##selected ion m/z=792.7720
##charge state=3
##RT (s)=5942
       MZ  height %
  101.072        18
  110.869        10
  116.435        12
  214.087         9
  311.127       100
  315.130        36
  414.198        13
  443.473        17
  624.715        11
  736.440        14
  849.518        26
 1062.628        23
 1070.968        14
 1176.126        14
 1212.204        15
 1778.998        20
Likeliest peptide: ADQVISGTAINMLAAALTIYIAR, probability 0.60
Fragment matches:
101.072,imm(Q)
315.130,b(3)
414.198,b(4)
736.440,y(6)
849.518,y(7)
1062.628,y(10)

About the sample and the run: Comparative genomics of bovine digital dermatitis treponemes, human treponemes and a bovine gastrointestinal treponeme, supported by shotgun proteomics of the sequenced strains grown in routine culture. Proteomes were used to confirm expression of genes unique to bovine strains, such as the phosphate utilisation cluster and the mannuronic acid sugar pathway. The sample: material: cell pellet. Protease: trypsin. These spectra were measured on Q Exactive.